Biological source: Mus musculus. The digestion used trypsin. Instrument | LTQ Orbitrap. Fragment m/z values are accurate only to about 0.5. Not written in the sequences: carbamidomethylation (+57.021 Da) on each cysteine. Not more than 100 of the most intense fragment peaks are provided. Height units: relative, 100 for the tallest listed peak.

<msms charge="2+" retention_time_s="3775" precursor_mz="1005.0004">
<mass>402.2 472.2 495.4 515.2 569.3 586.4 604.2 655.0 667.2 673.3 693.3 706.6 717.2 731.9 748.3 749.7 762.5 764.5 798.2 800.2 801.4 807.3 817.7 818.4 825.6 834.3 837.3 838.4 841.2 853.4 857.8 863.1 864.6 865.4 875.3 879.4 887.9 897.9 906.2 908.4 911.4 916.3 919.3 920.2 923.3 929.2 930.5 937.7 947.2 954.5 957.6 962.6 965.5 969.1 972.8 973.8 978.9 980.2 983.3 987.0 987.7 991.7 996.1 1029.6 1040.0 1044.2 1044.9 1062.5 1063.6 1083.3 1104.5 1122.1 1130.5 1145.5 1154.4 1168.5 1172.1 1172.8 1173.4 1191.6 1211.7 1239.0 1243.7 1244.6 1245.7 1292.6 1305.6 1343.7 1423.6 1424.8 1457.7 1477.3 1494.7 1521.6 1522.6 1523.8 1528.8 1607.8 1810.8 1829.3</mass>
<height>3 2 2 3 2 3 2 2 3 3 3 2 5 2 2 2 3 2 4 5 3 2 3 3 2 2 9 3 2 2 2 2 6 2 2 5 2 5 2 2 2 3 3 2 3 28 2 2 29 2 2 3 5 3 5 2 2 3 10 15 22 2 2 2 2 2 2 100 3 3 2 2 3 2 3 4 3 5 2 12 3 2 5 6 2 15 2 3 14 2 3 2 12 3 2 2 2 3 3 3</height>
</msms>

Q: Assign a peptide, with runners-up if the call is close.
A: CIGAIAMTEPGAGSDLQGVR[Label:13C(6)]
Confidence: secure, 99%
Other contenders: none found

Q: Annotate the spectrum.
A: 693.3 y6; 837.3 y8 +GS; 908.4 y9 +A; 965.5 y10 +G; 1062.5 y11 +P; 1191.6 y12 +E; 1292.6 y13 +T; 1423.6 y14 +M; 1494.7 y15 +A; 1607.8 y16 +I; 402.2 b4; 515.2 b5 +I; 586.4 b6 +A; 717.2 b7 +M; 818.4 b8 +T; 947.2 b9 +E; 929.2 b9-H2O; 1154.4 b12-H2O; 1810.8 b19-H2O; 919.3 a9; 838.4 y8 13C; 1063.6 y11 13C

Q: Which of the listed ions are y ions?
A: y6, y8, y9, y10, y11, y12, y13, y14, y15 and y16.